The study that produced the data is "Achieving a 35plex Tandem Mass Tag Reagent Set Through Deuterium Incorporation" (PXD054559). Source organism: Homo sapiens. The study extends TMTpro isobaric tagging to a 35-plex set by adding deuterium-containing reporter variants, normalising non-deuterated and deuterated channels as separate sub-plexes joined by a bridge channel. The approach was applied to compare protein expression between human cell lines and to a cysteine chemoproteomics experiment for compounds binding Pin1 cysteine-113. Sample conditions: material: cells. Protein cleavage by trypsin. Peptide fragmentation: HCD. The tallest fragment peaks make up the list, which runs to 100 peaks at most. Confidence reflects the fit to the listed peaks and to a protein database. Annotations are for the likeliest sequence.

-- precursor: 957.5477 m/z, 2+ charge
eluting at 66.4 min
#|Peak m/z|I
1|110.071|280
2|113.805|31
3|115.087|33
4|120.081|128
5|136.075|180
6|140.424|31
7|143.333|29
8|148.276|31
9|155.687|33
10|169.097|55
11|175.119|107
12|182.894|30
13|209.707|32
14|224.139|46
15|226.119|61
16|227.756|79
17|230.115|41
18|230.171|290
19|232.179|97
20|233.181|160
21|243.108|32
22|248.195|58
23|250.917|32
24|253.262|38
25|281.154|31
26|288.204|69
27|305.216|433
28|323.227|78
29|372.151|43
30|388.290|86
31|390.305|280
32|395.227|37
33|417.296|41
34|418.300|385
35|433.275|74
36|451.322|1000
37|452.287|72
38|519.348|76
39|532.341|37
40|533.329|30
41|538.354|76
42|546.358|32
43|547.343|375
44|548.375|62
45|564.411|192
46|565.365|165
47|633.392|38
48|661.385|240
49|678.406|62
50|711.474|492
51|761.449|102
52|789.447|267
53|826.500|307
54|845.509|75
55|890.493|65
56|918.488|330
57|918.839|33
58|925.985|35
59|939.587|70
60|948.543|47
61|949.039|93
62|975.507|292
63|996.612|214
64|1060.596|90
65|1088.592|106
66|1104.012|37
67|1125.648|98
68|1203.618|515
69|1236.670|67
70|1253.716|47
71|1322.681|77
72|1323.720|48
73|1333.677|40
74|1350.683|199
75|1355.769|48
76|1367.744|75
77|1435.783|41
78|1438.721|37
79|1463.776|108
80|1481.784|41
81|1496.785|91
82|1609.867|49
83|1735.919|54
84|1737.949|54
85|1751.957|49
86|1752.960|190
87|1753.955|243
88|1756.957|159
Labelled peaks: y1 +K(tmtpro) = 451.322; y2 +I = 564.411; y3 +F = 711.474; y4 +D = 826.500; y5 +I = 939.587; y6 +G = 996.612; y7 +E = 1125.648; y8 +Q = 1253.716; y9 +N = 1367.744; y10 +E = 1496.785; b1 +(tmtpro)-L = 418.300; b2 +E = 547.343; b3 +N = 661.385; b4 +Q = 789.447; b5 +E = 918.488; b6 +G = 975.507; b7 +I = 1088.592; b8 +D = 1203.618; b9 +F = 1350.683; b10 +I = 1463.776; y8-NH3 = 1236.670; b9-NH3 = 1333.677; a1 = 390.305; a2 = 519.348; a3 = 633.392; a4 = 761.449; a5 = 890.493; a7 = 1060.596; a10 = 1435.783; precursor-H2O++ = 948.543; precursor-NH3++ = 949.039; internal NQ = 243.108; internal ENQ = 372.151; imm(F) = 120.081; intact tag = 305.216
Peptide: (tmtpro)-LENQEGIDFIK(tmtpro)
Assignment confidence: 99%
Modified residues: a TMTpro tag on the N-terminus and a TMTpro tag on K11
Chemical formula: C74[13C]14H142N16[15N]4O26
Calculated mass: 1913.0755 Da
Bonds covered: 10 of 10
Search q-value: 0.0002
Protein: Spindle and kinetochore-associated protein 3 (SKA3, Q8IX90)
Position in protein: 67-77
Organism: Homo sapiens
Stretches of unproven order: none